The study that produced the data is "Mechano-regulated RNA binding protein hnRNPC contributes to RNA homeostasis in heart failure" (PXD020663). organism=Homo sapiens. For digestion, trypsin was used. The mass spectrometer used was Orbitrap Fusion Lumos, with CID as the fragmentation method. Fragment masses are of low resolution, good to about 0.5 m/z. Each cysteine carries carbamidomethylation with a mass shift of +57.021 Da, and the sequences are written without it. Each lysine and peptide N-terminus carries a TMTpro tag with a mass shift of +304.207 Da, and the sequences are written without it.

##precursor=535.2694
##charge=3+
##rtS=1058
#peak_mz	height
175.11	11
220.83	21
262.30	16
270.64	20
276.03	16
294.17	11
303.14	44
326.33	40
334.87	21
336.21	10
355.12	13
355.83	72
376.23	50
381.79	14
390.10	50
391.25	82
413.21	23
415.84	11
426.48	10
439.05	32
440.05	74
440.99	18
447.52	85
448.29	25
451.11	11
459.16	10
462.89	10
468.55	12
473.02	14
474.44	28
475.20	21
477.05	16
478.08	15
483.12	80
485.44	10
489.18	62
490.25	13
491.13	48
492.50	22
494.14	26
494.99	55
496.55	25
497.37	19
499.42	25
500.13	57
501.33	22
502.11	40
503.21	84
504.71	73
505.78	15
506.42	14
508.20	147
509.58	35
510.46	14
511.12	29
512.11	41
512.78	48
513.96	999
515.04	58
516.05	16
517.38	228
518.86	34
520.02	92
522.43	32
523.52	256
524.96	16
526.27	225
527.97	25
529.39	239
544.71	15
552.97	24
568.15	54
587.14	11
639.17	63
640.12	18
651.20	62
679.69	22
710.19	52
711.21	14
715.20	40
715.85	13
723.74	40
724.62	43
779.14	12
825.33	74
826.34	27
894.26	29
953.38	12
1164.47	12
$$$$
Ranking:
#1 AM[Oxidation]QQDAAQHGAR: 99%
PTMs: oxidation on M2
Error: +0.4 ppm
Explained intensity: 22%
Species: Homo sapiens
Observed mass: 1602.786 Da
Stretches of unproven order: M2-Q4
Fragment ions: prec-H2O 3+ = 529.39, b5 2+ = 447.52, b6 2+ = 483.12, y4 = 440.05, y8 = 825.33, y6 = 639.17, y5 = 568.15, y7 = 710.19, b1 = 376.23, y3 = 303.14, b11 2+ = 715.20, b7 2+ = 518.86, b5 = 894.26, y8 13C = 826.34, y8 2+ = 413.21, b10 2+ = 679.69, y6 13C = 640.12, y4 13C = 440.99, y7 13C = 711.21